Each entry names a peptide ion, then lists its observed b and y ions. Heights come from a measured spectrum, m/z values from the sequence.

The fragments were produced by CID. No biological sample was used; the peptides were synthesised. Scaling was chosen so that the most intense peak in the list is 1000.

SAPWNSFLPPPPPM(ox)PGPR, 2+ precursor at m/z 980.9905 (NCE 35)
426.246  13 y4
442.208  1 b4
529.776  11 y10 2+
556.251  4 b5
573.281  1 y5
586.318  1 y11 2+
643.283  8 b6
659.852  1 y12 2+
670.334  5 y6
703.368  4 y13 2+
760.390  2 y14 2+
767.387  19 y7
790.352  22 b7
853.430  1 y15 2+
864.440  19 y8
901.956  147 y16 2+
903.436  259 b8
937.475  2 y17 2+
961.492  59 y9
1000.489  15 b9
1058.545  1000 y10
1097.542  10 b10
1171.629  74 y11
1194.594  15 b11
1291.647  3 b12
1318.698  16 y12
1388.700  1 b13
1405.730  12 y13
1519.773  3 y14
1535.735  9 b14
1632.788  1 b15
1705.852  1 y15
1786.862  1 b17

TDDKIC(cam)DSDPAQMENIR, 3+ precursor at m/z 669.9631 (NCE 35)
201.627  2 y3 2+
217.082  14 b2
266.148  4 y4 2+
287.148  1 b5 2+
288.203  40 y2
331.668  28 y5 2+
332.109  28 b3
367.163  8 b6 2+
395.697  73 y6 2+
402.246  95 y3
424.676  20 b7 2+
431.216  9 y7 2+
460.204  46 b4
468.192  34 b8 2+
479.742  1000 y8 2+
525.706  159 b9 2+
531.289  266 y4
537.256  110 y9 2+
573.288  79 b5
574.232  81 b10 2+
580.772  58 y10 2+
609.751  252 b11 2+
638.285  87 y11 2+
662.329  438 y5
673.780  13 b12 2+
718.301  76 y12 2+
733.319  73 b6
739.300  195 b13 2+
790.388  361 y6
803.822  67 b14 2+
838.890  23 y14 2+
848.345  60 b7
860.843  30 b15 2+
861.425  104 y7
896.404  107 y15 2+
917.385  128 b16 2+
935.378  53 b8
953.917  11 y16 2+
958.477  187 y8
1050.404  502 b9
1073.504  26 y9
1147.457  3 b10
1160.536  9 y10
1218.494  82 b11
1275.563  3 y11
1346.553  13 b12

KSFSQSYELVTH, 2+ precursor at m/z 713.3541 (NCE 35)
216.134  14 b2
257.124  344 y2
333.166  7 b6 2+
356.193  112 y3
363.203  24 b3
450.235  29 b4
469.277  183 y4
479.219  16 b8 2+
488.740  4 y8 2+
532.256  2 y9 2+
535.761  31 b9 2+
578.293  39 b5
585.295  14 b10 2+
598.320  90 y5
605.791  19 y10 2+
635.819  74 b11 2+
649.307  20 y11 2+
665.325  51 b6
761.383  123 y6
828.389  70 b7
848.415  300 y7
957.431  252 b8
976.473  73 y8
1063.505  223 y9
1070.515  313 b9
1169.584  1000 b10
1210.574  171 y10
1270.631  879 b11
1297.606  403 y11